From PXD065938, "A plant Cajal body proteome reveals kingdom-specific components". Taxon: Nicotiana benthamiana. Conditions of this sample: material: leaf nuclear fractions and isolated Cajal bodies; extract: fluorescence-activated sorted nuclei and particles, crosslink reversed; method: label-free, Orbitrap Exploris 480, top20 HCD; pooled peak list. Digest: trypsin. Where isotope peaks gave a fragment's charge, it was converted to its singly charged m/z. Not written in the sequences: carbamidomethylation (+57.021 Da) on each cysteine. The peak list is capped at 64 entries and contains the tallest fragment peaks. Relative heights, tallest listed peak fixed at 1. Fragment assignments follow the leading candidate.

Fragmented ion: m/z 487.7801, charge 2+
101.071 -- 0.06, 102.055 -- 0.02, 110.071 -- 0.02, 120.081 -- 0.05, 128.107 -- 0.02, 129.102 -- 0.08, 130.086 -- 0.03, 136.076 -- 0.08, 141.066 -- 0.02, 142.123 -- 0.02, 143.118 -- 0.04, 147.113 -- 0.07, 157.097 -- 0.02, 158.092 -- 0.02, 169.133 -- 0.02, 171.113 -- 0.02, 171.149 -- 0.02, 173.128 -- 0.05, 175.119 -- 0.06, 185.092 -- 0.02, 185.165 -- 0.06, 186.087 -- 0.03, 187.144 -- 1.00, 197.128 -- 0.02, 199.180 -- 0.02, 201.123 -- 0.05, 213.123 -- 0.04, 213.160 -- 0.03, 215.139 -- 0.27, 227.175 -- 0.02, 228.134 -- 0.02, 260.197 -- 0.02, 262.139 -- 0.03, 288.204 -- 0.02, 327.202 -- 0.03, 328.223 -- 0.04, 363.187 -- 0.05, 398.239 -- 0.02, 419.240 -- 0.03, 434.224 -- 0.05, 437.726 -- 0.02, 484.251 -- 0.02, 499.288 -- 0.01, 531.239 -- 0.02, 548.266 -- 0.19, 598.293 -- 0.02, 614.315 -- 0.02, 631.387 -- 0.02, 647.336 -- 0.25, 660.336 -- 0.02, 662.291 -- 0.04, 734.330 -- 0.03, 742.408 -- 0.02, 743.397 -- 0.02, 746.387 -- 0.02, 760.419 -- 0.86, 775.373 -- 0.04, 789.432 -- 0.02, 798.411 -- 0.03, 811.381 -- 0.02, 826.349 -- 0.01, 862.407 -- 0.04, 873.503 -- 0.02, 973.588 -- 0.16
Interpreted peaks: 147.11 y(1) | 262.14 y(2) | 363.19 y(3) | 434.22 y(4) | 548.27 y(5) | 647.34 y(6) | 760.42 y(7) | 873.50 y(8) | 215.14 b(2) | 328.22 b(3) | 129.10 y(1)-H2O | 130.09 y(1)-NH3 | 531.24 y(5)-NH3 | 742.41 y(7)-H2O | 743.40 y(7)-NH3 | 197.13 b(2)-H2O | 187.14 a(2) | 158.09 internal NA-CO | 185.17 internal LV-CO | 186.09 internal NA | 199.18 internal IL-CO | 213.16 internal LV | 227.18 internal IL | 327.20 internal LVN | 398.24 internal LVNA
Peptide candidates:
  TILVNATDK 0.99
Elemental formula: C42H75N11O15; Theoretical neutral mass: 973.5444 Da; Precursor neutral mass: 973.546 Da; Residues whose order the peaks leave open: none